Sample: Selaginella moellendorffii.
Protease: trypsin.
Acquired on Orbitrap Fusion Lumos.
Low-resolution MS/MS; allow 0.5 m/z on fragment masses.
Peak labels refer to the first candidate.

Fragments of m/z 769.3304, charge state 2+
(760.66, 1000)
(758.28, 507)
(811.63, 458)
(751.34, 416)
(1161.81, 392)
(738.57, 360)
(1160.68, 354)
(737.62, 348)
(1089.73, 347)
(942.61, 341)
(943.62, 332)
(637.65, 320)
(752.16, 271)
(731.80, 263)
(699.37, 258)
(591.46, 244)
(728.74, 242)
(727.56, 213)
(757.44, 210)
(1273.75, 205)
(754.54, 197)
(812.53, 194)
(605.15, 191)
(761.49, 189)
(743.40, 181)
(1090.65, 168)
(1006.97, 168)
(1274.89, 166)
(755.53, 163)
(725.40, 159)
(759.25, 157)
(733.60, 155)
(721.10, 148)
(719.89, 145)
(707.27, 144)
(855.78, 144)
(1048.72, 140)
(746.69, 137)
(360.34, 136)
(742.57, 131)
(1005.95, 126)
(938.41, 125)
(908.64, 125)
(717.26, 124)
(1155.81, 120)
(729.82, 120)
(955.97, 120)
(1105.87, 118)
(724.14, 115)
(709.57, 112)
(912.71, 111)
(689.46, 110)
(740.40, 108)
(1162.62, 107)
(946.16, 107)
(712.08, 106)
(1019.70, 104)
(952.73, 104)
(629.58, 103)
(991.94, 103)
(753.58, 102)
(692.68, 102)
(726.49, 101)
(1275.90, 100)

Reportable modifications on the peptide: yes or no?
Yes, the peptide carries oxidation on M5.

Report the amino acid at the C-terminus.
The residue is lysine (K).

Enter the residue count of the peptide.
The peptide is 13 residues long.

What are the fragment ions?
ion	m/z
precursor-H2O++	760.66
y7	811.63
y10	1160.68
y9	1089.73
y8	942.61
y11++	637.65
y5	591.46
b6	727.56
y11	1273.75
y6	754.54
y7 M+1	812.53
y9 M+1	1090.65
y11 M+1	1274.89
b3-H2O	360.34
b6-H2O	709.57

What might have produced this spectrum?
{"YTLAM(+15.99)MGYAEEDK": "85%", "YTLAMM(+15.99)GYAEEDK": "15%"}
Localization is not certain.

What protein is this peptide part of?
Lactoylglutathione lyase (SELMODRAFT_87670, D8R8A0), residues 193 to 205; the same sequence is also encoded elsewhere (other genes: 1).